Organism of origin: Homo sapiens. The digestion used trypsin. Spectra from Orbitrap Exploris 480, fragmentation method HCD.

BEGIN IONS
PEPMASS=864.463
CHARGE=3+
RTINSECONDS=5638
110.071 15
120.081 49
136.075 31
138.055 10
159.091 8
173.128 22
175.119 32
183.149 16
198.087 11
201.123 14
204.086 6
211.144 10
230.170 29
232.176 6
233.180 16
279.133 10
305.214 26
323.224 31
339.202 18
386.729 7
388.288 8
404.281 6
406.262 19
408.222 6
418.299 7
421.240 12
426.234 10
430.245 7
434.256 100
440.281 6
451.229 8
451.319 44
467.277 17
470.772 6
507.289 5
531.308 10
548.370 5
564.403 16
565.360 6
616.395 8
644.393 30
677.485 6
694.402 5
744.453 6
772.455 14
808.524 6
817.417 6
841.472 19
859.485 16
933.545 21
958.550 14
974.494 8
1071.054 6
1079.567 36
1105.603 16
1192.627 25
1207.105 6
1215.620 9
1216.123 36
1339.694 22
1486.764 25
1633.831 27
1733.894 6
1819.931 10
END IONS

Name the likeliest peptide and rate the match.
[TMTpro]-EPIQSVFFFSGDK[TMTpro]YYR
Probability: 0.99
Alternative assignments: nothing close

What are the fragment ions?
F immonium 120.08
Y immonium 136.08
y1 175.12
internal PI-CO 183.15
internal PI 211.14
whole tag 305.21
internal PIQ 339.20
a1 406.26
internal PIQS 426.23
b1 434.26
y4^2+ 467.28
b2 531.31
a3 616.40
b3 644.39
a4 744.45
b4 772.46
y10^2+ 817.42
b5-H2O 841.47
b5 859.49
y4 933.55
b6 958.55
y13^2+ 974.49
y15-NH3^2+ 1071.05
y15^2+ 1079.57
y7 1192.63
y8 1339.69
y10 1633.83
y12 1819.93

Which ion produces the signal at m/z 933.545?
The peak at m/z 933.545 is the ion y4, which here means the last 4 residues (KYYR), charge 1+.

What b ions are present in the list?
b1, b2, b3, b4, b5 and b6.

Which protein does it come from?
Vitronectin (VTN, P04004), residues 431 to 446.